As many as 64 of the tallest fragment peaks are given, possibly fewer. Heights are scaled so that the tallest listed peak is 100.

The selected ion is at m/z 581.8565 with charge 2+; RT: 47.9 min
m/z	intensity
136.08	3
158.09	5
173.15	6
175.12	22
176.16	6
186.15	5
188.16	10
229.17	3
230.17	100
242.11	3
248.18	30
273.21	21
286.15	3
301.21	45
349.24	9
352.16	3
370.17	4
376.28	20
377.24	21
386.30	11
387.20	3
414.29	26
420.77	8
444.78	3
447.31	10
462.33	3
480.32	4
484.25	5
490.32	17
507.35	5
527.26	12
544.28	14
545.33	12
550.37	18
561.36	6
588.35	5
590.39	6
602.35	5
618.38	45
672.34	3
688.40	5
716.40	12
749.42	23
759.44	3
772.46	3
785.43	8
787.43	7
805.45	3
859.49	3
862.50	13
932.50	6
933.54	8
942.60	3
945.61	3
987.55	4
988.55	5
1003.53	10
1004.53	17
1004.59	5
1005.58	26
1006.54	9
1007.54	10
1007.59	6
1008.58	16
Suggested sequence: (tmt)-MLAGNAK(tmt) (80%); alternatively anything else (20%)
Observed mass: 1161.698 Da
What each peak is: y1 = 376.28; y2 = 447.31; y3 = 561.36; y4 = 618.38; b3 = 545.33; b4 = 602.35; b5 = 716.40; b6 = 787.43; a5 = 688.40; a6 = 759.44; intact tag = 230.17
Probable co-eluting peptide: (tmt)-FLQPGSQR [z=2] - y1 = 175.12; b2 = 490.32; y5 = 544.28; y6 = 672.34; b5 = 772.46; y7 = 785.43; b6 = 859.49; b7 = 987.55

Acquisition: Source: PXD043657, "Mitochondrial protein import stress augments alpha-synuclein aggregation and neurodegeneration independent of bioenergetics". This sample is of Mus musculus origin. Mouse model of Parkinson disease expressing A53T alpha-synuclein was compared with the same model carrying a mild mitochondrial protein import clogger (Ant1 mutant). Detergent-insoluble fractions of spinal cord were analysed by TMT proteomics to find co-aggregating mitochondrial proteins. Sample conditions: material: spinal cord, Triton X-100 insoluble fraction; extract: 0.5% Triton X-100 insoluble fraction. Cleaved with trypsin. Recorded on Orbitrap Fusion Lumos.